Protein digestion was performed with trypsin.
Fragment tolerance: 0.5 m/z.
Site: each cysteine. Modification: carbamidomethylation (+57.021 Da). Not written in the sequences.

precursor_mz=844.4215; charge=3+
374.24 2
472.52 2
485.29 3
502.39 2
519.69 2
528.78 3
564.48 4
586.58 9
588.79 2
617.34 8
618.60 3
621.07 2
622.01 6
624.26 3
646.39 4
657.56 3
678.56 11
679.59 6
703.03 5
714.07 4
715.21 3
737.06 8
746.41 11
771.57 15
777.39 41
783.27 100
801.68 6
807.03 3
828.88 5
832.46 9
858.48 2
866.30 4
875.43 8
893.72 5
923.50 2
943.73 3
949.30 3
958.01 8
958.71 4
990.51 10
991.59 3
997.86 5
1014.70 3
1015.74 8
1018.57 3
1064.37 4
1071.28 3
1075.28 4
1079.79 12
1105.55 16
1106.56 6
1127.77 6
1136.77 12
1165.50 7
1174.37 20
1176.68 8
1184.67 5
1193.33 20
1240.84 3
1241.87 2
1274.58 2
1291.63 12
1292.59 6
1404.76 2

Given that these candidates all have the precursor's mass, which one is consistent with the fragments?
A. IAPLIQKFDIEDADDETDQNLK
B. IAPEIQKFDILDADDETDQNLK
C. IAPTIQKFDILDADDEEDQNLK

C

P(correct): 0.99
Peaks accounted for:
- 374.24: y3
- 502.39: y4
- 617.34: y5
- 746.41: y6
- 875.43: y7
- 990.51: y8
- 1105.55: y9
- 1176.68: y10
- 1291.63: y11
- 646.39: y11²⁺
- 1404.76: y12
- 703.03: y12²⁺
- 1018.57: y17²⁺
- 1075.28: y18²⁺
- 1174.37: y20²⁺
- 783.27: y20³⁺
- 1014.70: b9
- 564.48: b10²⁺
- 1240.84: b11
- 621.07: b11²⁺
- 678.56: b12²⁺
- 714.07: b13²⁺
- 771.57: b14²⁺
- 893.72: b16²⁺
- 958.01: b17²⁺
- 1015.74: b18²⁺
- 1079.79: b19²⁺
- 1136.77: b20²⁺
- 1193.33: b21²⁺
- 485.29: y4-NH3
- 858.48: y7-NH3
- 1274.58: y11-NH3
- 777.39: y20-H2O³⁺
- 991.59: y8 iso1
- 1106.56: y9 iso1
- 1241.87: b11 iso1
- 1292.59: y11 iso1